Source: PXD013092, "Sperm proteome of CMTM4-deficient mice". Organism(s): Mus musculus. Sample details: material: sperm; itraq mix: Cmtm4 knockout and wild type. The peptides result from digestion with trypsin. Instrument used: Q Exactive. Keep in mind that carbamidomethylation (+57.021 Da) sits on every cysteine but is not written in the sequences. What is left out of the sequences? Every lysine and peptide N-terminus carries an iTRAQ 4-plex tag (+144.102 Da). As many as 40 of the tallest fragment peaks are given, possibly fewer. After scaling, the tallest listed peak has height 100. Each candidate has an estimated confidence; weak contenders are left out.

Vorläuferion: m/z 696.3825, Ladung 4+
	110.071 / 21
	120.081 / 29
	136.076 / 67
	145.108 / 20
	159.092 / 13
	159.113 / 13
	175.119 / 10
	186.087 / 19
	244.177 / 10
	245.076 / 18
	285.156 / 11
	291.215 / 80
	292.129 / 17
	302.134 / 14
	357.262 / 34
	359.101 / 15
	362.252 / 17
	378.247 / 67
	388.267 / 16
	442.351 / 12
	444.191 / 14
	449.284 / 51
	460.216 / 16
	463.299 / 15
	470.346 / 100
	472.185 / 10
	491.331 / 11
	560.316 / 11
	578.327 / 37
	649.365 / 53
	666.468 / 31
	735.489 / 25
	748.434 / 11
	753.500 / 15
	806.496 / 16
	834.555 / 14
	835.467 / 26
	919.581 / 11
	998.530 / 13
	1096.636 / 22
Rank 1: VILPVSVDEYQVGQLYSVAEASK
Confidence: almost certain, 99%
Mods: only the fixed ones | Chemical formula: C121[13C]6H204N28[15N]2O39 | Precursor mass error: -1.3 ppm | Explained intensity: 77% | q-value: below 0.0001 | Species: Mus musculus | Precursor neutral mass: 2781.501 Da
Peak assignments: 291.215 -> y1, 378.247 -> y2, 449.284 -> y3, 578.327 -> y4, 649.365 -> y5, 748.434 -> y6, 835.467 -> y7, 998.530 -> y8, 244.177 -> b1, 357.262 -> b2, 470.346 -> b3, 666.468 -> b5, 753.500 -> b6, 1096.636 -> b9, 560.316 -> y4-H2O, 735.489 -> b6-H2O, 834.555 -> b7-H2O, 442.351 -> a3, 186.087 -> GQ internal, 245.076 -> DE internal, 285.156 -> QVG internal, 292.129 -> YQ internal, 302.134 -> SVD internal, 136.076 -> imm. Y, 145.108 -> tag ion